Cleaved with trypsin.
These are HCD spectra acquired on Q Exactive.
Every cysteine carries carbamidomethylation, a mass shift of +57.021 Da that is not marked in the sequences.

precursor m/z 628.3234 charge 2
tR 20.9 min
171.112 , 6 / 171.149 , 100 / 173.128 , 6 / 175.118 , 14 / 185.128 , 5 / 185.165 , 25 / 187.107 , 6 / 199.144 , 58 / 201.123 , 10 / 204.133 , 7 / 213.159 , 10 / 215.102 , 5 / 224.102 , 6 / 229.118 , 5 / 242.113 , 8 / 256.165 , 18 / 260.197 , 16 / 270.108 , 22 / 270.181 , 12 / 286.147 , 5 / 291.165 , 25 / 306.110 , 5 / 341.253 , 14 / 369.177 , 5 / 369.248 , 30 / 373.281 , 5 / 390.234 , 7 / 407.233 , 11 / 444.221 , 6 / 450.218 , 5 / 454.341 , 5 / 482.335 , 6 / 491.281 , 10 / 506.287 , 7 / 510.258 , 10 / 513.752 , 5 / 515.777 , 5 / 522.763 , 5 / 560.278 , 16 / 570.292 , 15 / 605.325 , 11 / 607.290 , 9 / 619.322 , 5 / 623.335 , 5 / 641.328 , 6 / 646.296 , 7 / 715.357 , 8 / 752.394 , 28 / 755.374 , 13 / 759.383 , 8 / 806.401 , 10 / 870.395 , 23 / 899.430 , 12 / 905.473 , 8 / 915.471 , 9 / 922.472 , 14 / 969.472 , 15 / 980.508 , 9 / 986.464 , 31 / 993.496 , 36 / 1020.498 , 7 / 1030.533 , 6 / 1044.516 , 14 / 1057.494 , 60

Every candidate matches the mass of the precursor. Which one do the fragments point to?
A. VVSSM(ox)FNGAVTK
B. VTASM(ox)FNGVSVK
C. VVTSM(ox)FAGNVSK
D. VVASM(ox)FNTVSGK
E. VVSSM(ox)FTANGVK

Answer: D
b and y ions with a match: 2 for A, 1 for B, 2 for C, 12 for D and 2 for E.

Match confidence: very strong, 99%
Assignments:
| m/z | ion |
|---|---|
| 171.149 | a2 |
| 1057.494 | y10 |
| 199.144 | b2 |
| 993.496 | y10-CH4SO |
| 986.464 | y9 |
| 752.394 | y7 |
| 291.165 | y3 |
| 270.181 | b3 |
| 899.430 | y8 |
| 605.325 | y6 |
| 201.123 | TV internal |
| 491.281 | y5 |
| 390.234 | y4 |
| 204.133 | y2 |
| 187.107 | y2-NH3 |
| 171.112 | VA internal |
| 173.128 | TV-CO internal |
| 306.110 | ASM(ox) internal |
| 450.218 | y8++ |
| 619.322 | precursor-H2O++ |